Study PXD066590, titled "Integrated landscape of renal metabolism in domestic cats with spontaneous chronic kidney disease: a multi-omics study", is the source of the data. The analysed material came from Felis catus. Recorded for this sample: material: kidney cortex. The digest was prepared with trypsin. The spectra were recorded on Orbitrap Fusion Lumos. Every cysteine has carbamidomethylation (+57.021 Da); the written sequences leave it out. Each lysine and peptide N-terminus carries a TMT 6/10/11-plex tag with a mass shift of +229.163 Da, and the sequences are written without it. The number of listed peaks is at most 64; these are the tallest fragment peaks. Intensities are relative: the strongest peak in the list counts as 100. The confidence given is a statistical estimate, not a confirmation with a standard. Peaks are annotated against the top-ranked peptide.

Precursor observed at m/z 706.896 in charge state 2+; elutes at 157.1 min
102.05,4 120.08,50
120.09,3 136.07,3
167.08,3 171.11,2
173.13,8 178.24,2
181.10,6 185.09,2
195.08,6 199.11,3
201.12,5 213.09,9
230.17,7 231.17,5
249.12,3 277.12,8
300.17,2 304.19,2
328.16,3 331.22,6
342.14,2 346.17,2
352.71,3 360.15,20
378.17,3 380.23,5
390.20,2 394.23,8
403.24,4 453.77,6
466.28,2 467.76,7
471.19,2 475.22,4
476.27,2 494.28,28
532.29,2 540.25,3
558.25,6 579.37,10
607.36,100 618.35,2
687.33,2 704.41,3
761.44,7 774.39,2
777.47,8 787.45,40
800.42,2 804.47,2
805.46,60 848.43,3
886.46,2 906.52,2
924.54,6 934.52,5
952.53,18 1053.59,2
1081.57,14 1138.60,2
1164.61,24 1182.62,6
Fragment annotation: [(231.17, "y2 +VI"), (331.22, "b1 +T"), (494.28, "b2 +Y"), (607.36, "b3 +L"), (704.41, "b4 +P"), (805.46, "b5 +T"), (952.53, "b6 +F"), (1081.57, "b7 +E"), (1182.62, "b8 +T"), (476.27, "b2-H2O"), (787.45, "b5-H2O"), (934.52, "b6-H2O"), (1164.61, "b8-H2O"), (466.28, "a2"), (579.37, "a3"), (777.47, "a5"), (924.54, "a6"), (171.11, "internal PT-CO"), (173.13, "internal TV-CO"), (181.10, "internal PT-H2O"), (199.11, "internal PT"), (201.12, "internal TV"), (249.12, "internal TF"), (277.12, "internal FE"), (328.16, "internal PTF-H2O"), (346.17, "internal PTF"), (360.15, "internal TFE-H2O"), (378.17, "internal TFE"), (475.22, "internal PTFE"), (102.05, "imm(E)"), (120.08, "imm(F)"), (136.07, "imm(Y)"), (230.17, "intact tag")]
Plausible peptides:
1. TYLPTFETVI 99%
PTMs: only the fixed ones
Elemental formula: C65[13C]4H106N11[15N]O19
Theoretical neutral mass: 1411.7802 Da
Matched intensity: 82%
Cleavages seen: 8 of 9
Source protein: Ectonucleotide pyrophosphatase/phosphodiesterase family member 3 (ENPP3, A0ABI7XG65)
Position in protein: 865-874
Residues whose order the peaks leave open: V9-I10